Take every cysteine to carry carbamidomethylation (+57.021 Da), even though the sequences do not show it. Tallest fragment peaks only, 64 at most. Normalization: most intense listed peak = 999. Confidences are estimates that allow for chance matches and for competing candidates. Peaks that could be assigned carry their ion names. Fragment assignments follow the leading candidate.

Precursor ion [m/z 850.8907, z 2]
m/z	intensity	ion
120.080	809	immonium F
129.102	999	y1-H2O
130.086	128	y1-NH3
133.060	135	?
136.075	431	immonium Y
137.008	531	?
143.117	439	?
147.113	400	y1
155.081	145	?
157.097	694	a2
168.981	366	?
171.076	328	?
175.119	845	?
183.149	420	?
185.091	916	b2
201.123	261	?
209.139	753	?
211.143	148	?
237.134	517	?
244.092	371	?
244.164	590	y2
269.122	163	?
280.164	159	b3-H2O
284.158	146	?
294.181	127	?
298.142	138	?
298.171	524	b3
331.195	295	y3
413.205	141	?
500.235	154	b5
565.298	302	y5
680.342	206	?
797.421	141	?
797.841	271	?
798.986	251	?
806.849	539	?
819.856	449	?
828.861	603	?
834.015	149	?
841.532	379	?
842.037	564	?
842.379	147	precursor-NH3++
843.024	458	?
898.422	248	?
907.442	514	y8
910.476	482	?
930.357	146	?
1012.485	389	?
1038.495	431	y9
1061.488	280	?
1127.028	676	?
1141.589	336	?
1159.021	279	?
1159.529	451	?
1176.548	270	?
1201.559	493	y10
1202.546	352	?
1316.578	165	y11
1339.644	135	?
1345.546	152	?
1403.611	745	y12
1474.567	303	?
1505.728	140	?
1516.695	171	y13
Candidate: SPLSDYMNLDFSSPK
Confidence in the match: fairly high, 90%
Modifications: none; Calculated mass: 1699.7763 Da; Share of listed intensity explained: 38%; Cleavages seen: 10 of 14; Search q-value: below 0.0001

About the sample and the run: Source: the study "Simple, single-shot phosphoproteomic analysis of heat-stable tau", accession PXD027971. The study covers Macaca mulatta and Rattus norvegicus. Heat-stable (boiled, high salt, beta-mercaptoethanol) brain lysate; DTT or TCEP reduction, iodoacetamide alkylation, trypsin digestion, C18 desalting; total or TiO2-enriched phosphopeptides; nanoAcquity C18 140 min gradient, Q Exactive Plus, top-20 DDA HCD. Sample conditions: material: dorsolateral prefrontal cortex; time: 15.5 years of age; age group: young; extract: heat-stable fraction, total lysate (unenriched). The protein sample was treated with trypsin for digestion.